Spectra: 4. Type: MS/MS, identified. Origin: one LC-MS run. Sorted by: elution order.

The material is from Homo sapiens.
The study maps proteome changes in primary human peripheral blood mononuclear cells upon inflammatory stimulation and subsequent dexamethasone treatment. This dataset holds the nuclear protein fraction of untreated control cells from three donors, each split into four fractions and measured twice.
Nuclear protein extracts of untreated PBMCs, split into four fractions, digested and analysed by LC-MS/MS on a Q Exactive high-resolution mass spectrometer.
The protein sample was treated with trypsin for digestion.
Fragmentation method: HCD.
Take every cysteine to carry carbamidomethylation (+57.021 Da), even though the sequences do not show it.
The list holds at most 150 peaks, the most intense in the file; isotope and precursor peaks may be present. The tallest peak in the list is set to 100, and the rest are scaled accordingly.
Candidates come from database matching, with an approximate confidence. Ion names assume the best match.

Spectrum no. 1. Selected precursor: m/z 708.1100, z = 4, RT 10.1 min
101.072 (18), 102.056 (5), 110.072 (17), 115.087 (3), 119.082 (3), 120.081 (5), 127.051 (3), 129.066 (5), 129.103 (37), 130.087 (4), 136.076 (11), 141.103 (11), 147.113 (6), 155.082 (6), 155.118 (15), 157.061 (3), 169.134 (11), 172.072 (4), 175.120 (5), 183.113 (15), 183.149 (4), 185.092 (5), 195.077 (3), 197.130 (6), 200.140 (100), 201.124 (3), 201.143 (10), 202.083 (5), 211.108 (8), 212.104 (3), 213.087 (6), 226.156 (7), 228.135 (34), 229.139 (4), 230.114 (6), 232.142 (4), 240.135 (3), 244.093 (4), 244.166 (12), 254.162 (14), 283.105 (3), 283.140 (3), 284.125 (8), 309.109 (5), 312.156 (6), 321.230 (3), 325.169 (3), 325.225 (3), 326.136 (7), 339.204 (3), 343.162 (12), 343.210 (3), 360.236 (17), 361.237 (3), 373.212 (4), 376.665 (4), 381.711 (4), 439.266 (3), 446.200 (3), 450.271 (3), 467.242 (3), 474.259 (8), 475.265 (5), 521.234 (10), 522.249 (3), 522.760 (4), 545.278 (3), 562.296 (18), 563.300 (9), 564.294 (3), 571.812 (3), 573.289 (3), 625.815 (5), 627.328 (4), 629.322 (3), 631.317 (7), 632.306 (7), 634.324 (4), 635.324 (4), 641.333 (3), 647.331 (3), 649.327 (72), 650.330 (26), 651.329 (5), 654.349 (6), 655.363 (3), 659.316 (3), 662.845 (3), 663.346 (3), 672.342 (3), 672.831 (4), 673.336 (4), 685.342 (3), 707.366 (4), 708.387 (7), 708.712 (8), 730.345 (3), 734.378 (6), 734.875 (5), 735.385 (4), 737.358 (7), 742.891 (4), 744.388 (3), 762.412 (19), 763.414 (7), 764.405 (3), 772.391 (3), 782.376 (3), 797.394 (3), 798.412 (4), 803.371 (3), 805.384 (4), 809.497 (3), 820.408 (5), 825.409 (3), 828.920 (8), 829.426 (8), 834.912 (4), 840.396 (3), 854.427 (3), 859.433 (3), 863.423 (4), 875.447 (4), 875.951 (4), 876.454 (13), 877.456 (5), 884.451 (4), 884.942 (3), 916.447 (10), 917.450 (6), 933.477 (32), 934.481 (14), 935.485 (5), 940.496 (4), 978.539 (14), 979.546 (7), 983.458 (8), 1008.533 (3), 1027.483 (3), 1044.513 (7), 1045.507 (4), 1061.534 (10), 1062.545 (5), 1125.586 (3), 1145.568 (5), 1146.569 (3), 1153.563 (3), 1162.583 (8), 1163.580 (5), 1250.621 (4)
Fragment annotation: 101.072 = immonium Q | 102.056 = immonium E | 129.103 = y1-H2O | 130.087 = y1-NH3 | 147.113 = y1 | 169.134 = int PV-CO | 172.072 = int GN | 183.113 = int IS-H2O | 185.092 = int DP-CO | 197.130 = int PV | 200.140 = a2 | 201.124 = int IS | 201.143 = a2 iso1 | 202.083 = int NS | 211.108 = b2-NH3 | 212.104 = int TQ-H2O | 213.087 = int DP | 228.135 = b2 | 229.139 = b2 iso1 | 230.114 = int TQ | 244.093 = int DQ | 312.156 = int DPV | 325.169 = y6++ | 325.225 = int PVK | 326.136 = b3-NH3 | 343.162 = b3 | 343.210 = y3-NH3 | 360.236 = y3 | 361.237 = y3 iso1 | 381.711 = y7++ | 439.266 = int PVKN | 446.200 = int SSDR | 467.242 = y9++ | 522.760 = y10-NH3++ | 562.296 = y5 | 563.300 = y5 iso1 | 631.317 = y6-H2O | 632.306 = y6-NH3 | 649.327 = y6 | 650.330 = y6 iso1 | 651.329 = y6 iso2 | 672.342 = y13-H2O++ | 672.831 = y13-NH3++ | 673.336 = y13-NH3++ iso1 | 730.345 = y14-NH3++ | 734.378 = b13++ | 734.875 = b13++ iso1 | 762.412 = y7 | 763.414 = y7 iso1 | 782.376 = y15++ | 798.412 = b14++ | 825.409 = b15-NH3++ | 859.433 = y8-NH3 | 875.447 = b16-H2O++ | 875.951 = b16-H2O++ iso1 | 876.454 = y8 | 877.456 = y8 iso1 | 884.451 = b16++ | 916.447 = y9-NH3 | 917.450 = y9-NH3 iso1 | 933.477 = y9 | 934.481 = y9 iso1 | 935.485 = y9 iso2 | 1044.513 = y10-NH3 | 1061.534 = y10 | 1062.545 = y10 iso1 | 1145.568 = y21++ | 1162.583 = y11 | 1163.580 = y11 iso1
Possible peptides:
* NIDPVKNKEINSDQATQGNISSDRGK as its M+1 isotope (90%)
Modified residues: none

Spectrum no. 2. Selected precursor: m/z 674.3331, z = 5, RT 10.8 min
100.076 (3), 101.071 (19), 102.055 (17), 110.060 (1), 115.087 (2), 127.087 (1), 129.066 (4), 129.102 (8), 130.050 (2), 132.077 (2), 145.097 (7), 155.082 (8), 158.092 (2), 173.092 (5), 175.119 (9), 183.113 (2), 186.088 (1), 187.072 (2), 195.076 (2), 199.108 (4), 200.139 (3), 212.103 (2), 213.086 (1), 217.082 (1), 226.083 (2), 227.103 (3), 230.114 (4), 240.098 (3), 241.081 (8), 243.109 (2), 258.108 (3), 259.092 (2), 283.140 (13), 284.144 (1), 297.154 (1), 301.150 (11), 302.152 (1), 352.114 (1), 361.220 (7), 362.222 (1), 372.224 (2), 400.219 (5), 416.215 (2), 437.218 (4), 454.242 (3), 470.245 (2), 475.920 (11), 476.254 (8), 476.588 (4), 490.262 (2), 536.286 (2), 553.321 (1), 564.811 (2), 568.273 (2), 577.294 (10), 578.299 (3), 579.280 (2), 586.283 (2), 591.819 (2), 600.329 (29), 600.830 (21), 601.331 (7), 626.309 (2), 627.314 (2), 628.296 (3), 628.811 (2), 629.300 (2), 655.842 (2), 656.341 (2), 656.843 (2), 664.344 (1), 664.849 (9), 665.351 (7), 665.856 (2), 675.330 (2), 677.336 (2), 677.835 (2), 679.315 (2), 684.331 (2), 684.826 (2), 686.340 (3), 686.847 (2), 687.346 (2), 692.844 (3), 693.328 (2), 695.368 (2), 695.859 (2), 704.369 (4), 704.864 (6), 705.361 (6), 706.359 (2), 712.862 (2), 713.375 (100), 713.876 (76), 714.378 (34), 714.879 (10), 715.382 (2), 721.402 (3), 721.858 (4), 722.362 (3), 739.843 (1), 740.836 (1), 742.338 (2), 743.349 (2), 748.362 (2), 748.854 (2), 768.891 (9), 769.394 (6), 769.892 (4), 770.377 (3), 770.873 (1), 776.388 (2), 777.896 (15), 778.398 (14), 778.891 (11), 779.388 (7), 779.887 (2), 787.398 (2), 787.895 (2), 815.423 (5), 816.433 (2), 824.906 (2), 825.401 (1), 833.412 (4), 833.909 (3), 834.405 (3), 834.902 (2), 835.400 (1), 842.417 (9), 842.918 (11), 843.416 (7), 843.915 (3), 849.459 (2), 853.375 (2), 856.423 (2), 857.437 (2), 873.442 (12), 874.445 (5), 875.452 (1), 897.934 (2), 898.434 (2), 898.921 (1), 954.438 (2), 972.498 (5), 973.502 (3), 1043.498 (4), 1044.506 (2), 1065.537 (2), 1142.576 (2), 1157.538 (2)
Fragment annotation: 101.071 = immonium Q | 102.055 = immonium E | 145.097 = a2 | 155.082 = b2-H2O | 158.092 = y1-NH3 | 173.092 = b2 | 175.119 = y1 | 186.088 = int AN | 187.072 = int GE | 199.108 = int TP | 212.103 = int TQ-H2O | 217.082 = int ES | 227.103 = int EP | 230.114 = int TQ | 240.098 = int QE-H2O | 241.081 = int EE-H2O | 243.109 = int NQ | 258.108 = int QE | 259.092 = int EE | 283.140 = b3-H2O | 284.144 = b3-H2O iso1 | 297.154 = int PAQ | 301.150 = b3 | 302.152 = b3 iso1 | 361.220 = y3 | 362.222 = y3 iso1 | 372.224 = a4 | 400.219 = b4 | 416.215 = int GEKT | 454.242 = int PEAR | 475.920 = y13+++ | 476.254 = y13+++ iso1 | 476.588 = y13+++ iso2 | 490.262 = y4 | 564.811 = y10++ | 568.273 = b6-H2O | 577.294 = y5 | 578.299 = y5 iso1 | 586.283 = b6 | 591.819 = y11-NH3++ | 600.329 = y11++ | 600.830 = y11++ iso1 | 601.331 = y11++ iso2 | 628.296 = int PKDESA | 629.300 = int PKDESA iso1 | 655.842 = y12-H2O++ | 656.341 = y12-NH3++ | 656.843 = y12-NH3++ iso1 | 664.849 = y12++ | 665.351 = y12++ iso1 | 665.856 = y12++ iso2 | 677.336 = b13-H2O++ | 677.835 = b13-H2O++ iso1 | 686.340 = b13++ | 686.847 = b13++ iso1 | 687.346 = b13++ iso2 | 704.369 = y13-H2O++ | 704.864 = y13-NH3++ | 705.361 = y13-NH3++ iso1 | 713.375 = y13++ | 713.876 = y13++ iso1 | 714.378 = y13++ iso2 | 714.879 = y13++ iso3 | 721.858 = b14++ | 722.362 = b14++ iso1 | 768.891 = y14-H2O++ | 769.394 = y14-H2O++ iso1 | 769.892 = y14-H2O++ iso2 | 776.388 = y7 | 777.896 = y14++ | 778.398 = y14++ iso1 | 815.423 = b8 | 816.433 = b8 iso1 | 833.412 = y15-H2O++ | 833.909 = y15-H2O++ iso1 | 834.405 = y15-H2O++ iso2 | 834.902 = y15-H2O++ iso3 | 842.417 = y15++ | 842.918 = b16++ | 843.416 = b16++ iso1 | 843.915 = b16++ iso2 | 856.423 = y8-NH3 | 873.442 = y8 | 874.445 = y8 iso1 | 875.452 = y8 iso2 | 897.934 = y16-NH3++ | 898.434 = y16-NH3++ iso1 | 898.921 = b17-NH3++
Possible peptides:
* ATQVGEKTPKDESANQEEPEARVPAQSESVR (99%)
Modified residues: none

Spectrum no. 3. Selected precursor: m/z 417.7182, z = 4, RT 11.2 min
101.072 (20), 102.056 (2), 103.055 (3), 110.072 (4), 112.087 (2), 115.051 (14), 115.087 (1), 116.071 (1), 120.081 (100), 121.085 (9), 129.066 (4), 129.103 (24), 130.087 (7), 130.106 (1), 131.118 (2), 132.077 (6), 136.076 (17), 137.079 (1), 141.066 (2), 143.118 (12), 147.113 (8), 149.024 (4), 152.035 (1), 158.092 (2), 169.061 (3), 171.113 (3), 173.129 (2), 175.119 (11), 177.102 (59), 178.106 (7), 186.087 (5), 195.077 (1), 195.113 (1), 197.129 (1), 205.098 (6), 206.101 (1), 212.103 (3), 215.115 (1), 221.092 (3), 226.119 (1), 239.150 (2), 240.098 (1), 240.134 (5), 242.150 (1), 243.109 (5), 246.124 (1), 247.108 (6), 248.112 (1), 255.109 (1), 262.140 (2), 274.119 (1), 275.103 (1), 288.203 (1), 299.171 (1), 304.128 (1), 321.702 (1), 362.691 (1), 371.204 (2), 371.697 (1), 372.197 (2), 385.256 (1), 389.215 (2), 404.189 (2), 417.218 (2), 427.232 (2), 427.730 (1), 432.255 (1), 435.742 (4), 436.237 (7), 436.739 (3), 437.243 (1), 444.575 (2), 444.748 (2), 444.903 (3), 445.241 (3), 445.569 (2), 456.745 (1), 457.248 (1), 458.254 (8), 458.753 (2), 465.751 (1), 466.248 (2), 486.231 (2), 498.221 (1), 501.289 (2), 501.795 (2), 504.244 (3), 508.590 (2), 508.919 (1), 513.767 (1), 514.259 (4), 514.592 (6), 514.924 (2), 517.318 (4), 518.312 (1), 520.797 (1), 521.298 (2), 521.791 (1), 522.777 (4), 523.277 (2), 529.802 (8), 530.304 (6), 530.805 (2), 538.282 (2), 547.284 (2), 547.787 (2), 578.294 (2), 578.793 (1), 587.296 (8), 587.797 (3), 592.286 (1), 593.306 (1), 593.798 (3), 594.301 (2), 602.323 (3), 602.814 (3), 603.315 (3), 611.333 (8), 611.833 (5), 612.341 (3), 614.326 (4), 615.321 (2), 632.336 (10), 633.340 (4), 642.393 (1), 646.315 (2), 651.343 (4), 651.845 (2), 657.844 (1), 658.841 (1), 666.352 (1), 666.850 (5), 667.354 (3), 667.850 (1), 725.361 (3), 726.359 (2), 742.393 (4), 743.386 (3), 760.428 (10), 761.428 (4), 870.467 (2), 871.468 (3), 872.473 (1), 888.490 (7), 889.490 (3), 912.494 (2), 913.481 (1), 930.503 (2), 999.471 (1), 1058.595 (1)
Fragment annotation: 101.072 = immonium Q | 112.087 = immonium R-NH3 | 115.051 = int GG | 120.081 = immonium F | 121.085 = immonium F iso1 | 129.103 = y1-H2O | 130.087 = y1-NH3 | 130.106 = y1-H2O iso1 | 136.076 = immonium Y | 137.079 = immonium Y iso1 | 143.118 = int GI-CO | 147.113 = y1 | 158.092 = int GQ-CO | 171.113 = int GI | 177.102 = a2 | 178.106 = a2 iso1 | 186.087 = int GQ | 205.098 = b2 | 206.101 = b2 iso1 | 221.092 = int YG | 242.150 = int IQ | 243.109 = int GGQ | 262.140 = y2 | 299.171 = int GIQ | 371.204 = int DRV | 435.742 = y7-H2O++ | 436.237 = y7-NH3++ | 436.739 = y7-NH3++ iso1 | 437.243 = y7-NH3++ iso2 | 444.748 = y7++ | 486.231 = int DRVD | 501.289 = y8++ | 501.795 = y8++ iso1 | 520.797 = y9-H2O++ | 529.802 = y9++ | 530.304 = y9++ iso1 | 530.805 = y9++ iso2 | 602.323 = y10-H2O++ | 602.814 = y10-NH3++ | 603.315 = y10-NH3++ iso1 | 611.333 = y10++ | 611.833 = y10++ iso1 | 614.326 = y5-H2O | 632.336 = y5 | 633.340 = y5 iso1 | 666.352 = y11-H2O++ | 666.850 = y11-NH3++ | 667.354 = y11-NH3++ iso1 | 667.850 = y11-NH3++ iso2 | 760.428 = y6 | 761.428 = y6 iso1 | 871.468 = y7-NH3 | 872.473 = y7-NH3 iso1 | 888.490 = y7 | 889.490 = y7 iso1 | 1058.595 = y9
Possible peptides:
* GFGGQYGIQKDRVDK (99%)
Modified residues: none

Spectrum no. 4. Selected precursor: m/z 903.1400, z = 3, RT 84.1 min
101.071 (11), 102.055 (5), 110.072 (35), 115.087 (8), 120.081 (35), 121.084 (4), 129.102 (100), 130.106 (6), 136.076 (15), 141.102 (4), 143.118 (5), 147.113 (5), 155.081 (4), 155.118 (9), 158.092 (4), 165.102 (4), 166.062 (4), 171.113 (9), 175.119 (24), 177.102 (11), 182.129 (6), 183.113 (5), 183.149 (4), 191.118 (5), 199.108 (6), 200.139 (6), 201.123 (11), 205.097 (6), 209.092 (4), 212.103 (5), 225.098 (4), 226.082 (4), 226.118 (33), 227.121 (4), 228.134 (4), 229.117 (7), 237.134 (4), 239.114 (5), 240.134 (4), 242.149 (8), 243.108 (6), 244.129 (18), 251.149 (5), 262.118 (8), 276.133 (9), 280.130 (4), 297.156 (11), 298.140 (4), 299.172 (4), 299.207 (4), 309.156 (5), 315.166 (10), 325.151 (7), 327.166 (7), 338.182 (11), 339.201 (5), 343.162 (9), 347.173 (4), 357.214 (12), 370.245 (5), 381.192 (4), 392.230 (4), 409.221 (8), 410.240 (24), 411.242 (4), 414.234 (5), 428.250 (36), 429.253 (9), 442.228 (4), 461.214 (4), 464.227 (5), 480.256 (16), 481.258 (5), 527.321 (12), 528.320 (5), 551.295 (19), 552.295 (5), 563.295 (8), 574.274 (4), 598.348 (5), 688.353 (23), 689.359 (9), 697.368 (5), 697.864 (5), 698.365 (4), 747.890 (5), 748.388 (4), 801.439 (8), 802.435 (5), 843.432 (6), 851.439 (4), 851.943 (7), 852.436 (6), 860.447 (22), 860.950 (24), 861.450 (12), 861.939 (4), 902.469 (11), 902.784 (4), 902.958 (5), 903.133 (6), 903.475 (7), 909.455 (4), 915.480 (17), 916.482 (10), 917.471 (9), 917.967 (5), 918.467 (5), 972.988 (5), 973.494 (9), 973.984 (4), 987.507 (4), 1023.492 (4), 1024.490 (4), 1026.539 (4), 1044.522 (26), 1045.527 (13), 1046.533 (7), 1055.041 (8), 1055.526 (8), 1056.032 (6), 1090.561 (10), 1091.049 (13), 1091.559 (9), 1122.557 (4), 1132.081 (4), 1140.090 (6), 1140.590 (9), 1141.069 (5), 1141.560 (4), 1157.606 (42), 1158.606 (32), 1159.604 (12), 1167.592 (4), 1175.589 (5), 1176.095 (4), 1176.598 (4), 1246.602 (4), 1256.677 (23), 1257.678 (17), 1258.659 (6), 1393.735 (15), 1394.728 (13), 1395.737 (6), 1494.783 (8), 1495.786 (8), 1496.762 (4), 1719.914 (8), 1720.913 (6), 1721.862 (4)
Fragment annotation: 101.071 = immonium Q | 102.055 = immonium E | 110.072 = immonium H | 120.081 = immonium F | 121.084 = immonium F iso1 | 136.076 = immonium Y | 143.118 = int AV-CO | 158.092 = y1-NH3 | 171.113 = int AV | 175.119 = y1 | 200.139 = int KA | 201.123 = a2 | 212.103 = int NP | 226.118 = int PQ | 227.121 = int PQ iso1 | 228.134 = int NL | 229.117 = b2 | 237.134 = int HV | 239.114 = int TH | 242.149 = int AVA | 243.108 = int QN | 244.129 = int DK | 251.149 = int LH | 276.133 = int FQ | 299.207 = int KAV | 309.156 = int PQT-H2O | 315.166 = int DKA | 327.166 = int PQT | 338.182 = y2 | 339.201 = b3-H2O | 347.173 = int AFQ | 357.214 = b3 | 370.245 = int KAVA | 409.221 = y3 | 410.240 = b4-H2O | 411.242 = b4-H2O iso1 | 414.234 = int DKAV | 428.250 = b4 | 429.253 = b4 iso1 | 461.214 = int AFQN | 464.227 = int PQTH | 480.256 = y4 | 481.258 = y4 iso1 | 527.321 = b5 | 528.320 = b5 iso1 | 551.295 = y5 | 552.295 = y5 iso1 | 563.295 = int PQTHV | 598.348 = b6 | 688.353 = y6 | 689.359 = y6 iso1 | 697.368 = y12++ | 697.864 = y12++ iso1 | 698.365 = y12++ iso2 | 747.890 = y13++ | 748.388 = y13++ iso1 | 801.439 = y7 | 851.439 = y15-H2O++ | 851.943 = y15-NH3++ | 860.447 = y15++ | 860.950 = y15++ iso1 | 861.450 = y15++ iso2 | 915.480 = y8 | 916.482 = y8 iso1 | 917.471 = y16++ | 917.967 = y16++ iso1 | 918.467 = y16++ iso2 | 972.988 = y17-NH3++ | 973.494 = y17-NH3++ iso1 | 1044.522 = y9 | 1045.527 = y9 iso1 | 1046.533 = y9 iso2 | 1055.041 = y18++ | 1090.561 = y19++ | 1140.090 = y20++ | 1140.590 = y20++ iso1 | 1157.606 = y10 | 1158.606 = y10 iso1 | 1159.604 = y10 iso2 | 1256.677 = y11 | 1257.678 = y11 iso1 | 1393.735 = y12 | 1394.728 = y12 iso1 | 1395.737 = y12 iso2 | 1494.783 = y13 | 1495.786 = y13 iso1 | 1719.914 = y15 | 1720.913 = y15 iso1
Possible peptides:
* IDKAVAFQNPQTHVIENLHAAAYR as its M+1 isotope (85%)
Modified residues: none